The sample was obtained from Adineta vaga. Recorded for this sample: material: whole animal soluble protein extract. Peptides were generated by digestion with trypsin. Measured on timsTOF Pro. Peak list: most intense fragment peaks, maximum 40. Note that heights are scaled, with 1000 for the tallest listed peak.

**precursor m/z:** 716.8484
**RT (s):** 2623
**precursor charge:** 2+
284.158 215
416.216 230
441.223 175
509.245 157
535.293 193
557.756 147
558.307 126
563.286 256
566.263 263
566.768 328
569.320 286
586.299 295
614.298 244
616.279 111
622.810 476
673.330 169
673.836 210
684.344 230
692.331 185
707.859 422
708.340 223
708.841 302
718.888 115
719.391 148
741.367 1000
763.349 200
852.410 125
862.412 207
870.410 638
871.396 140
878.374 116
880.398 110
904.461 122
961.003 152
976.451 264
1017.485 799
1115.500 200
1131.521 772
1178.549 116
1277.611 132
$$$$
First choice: STINFEGDKWVH (prob. 99%)
Calculated monoisotopic mass: 1431.6783 Da | Precursor error: +2.8 ppm | Bonds covered: 11 of 11 | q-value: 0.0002 | Source protein: Lipocalin/cytosolic fatty-acid binding domain-containing protein (EDS130_LOCUS25946, A0A815DBU8) | Termini: one end was not made by the enzyme
Peak assignments:
  441.223 y3
  569.320 y4
  684.344 y5
  741.367 y6
  870.410 y7
  1017.485 y8
  509.245 y8^2+
  1131.521 y9
  566.263 y9^2+
  622.810 y10^2+
  673.330 y11^2+
  416.216 b4
  563.286 b5
  692.331 b6
  1178.549 b10
  1277.611 b11
  852.410 y7-H2O
  557.756 y9-NH3^2+
  614.298 y10-NH3^2+
  284.158 b3-H2O
  708.340 parent-NH3^2+
  566.768 y9^2+ isotope
  673.836 y11^2+ isotope
  708.841 parent-NH3^2+ isotope